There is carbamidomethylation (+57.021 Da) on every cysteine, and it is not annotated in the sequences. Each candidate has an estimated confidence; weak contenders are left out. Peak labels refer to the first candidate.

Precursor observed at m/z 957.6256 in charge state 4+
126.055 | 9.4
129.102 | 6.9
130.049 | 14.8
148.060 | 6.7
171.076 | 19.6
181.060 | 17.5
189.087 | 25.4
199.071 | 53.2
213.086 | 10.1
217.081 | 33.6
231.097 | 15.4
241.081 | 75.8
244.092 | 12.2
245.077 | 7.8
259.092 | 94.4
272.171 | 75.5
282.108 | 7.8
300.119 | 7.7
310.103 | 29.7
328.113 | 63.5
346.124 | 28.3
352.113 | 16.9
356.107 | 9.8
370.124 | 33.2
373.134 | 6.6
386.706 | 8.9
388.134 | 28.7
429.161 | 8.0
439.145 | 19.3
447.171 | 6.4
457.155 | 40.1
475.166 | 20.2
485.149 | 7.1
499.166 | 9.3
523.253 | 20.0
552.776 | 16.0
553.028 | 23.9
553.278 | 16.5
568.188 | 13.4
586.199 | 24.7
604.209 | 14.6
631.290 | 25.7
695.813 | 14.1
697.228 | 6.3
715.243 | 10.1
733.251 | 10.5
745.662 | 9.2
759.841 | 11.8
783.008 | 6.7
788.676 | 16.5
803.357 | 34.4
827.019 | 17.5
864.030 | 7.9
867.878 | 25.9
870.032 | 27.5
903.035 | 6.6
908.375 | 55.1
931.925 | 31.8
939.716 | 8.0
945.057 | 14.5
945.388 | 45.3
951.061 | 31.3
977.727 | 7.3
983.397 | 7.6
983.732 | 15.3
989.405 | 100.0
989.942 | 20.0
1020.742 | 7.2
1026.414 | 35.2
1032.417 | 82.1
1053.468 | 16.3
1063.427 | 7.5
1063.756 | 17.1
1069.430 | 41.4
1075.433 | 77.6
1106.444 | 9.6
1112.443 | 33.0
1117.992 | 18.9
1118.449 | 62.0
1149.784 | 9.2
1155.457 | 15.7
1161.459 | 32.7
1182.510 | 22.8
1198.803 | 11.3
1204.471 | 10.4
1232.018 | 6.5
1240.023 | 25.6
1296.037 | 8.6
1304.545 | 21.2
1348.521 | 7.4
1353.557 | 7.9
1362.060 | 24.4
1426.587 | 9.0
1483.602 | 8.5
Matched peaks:
y2 272.171
y6^2 386.706
y9^2 523.253
y11^2 631.290
y12^2 695.813
y13^2 759.841
y14^2 803.357
y15^2 867.878
y16^2 931.925
y18^2 1053.468
y19^2 1117.992
y19^3 745.662
y20^2 1182.510
y20^3 788.676
y21^2 1240.023
y21^3 827.019
y22^2 1304.545
y22^3 870.032
y23^2 1362.060
y23^3 908.375
y24^3 951.061
y25^2 1483.602
y25^3 989.405
y26^3 1032.417
y27^3 1075.433
y28^3 1118.449
y29^3 1161.459
y30^3 1204.471
b2 217.081
b3 346.124
b4 475.166
b5 604.209
b6 733.251
y22-17^2 1296.037
y23-17^2 1353.557
b2-18 199.071
b3-18 328.113
b4-18 457.155
b5-18 586.199
b6-18 715.243
a2 189.087
a4 447.171
int EE-28 231.097
int EE-18 241.081
int DQ 244.092
int ED 245.077
int EE 259.092
int EEE-18 370.124
int EDQ 373.134
int EEE 388.134
First choice: ESEEEEEDQDEDEEQDKESQESEGSESQREPR, probability 99%
Modified residues: none | Molecular formula: C146H223N43O78 | Calculated mass: 3826.4805 Da | Backbone bonds with an ion: 22 of 31 | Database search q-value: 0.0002 | Order taken from the database: E1-S2, Q15-D16, S22-E23, G24-E26, S27-E30, P31-R32

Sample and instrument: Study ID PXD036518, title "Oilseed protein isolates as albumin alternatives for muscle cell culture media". Digestion was done with trypsin. For these measurements the instrument was Orbitrap Exploris 480 and fragmentation was done by HCD.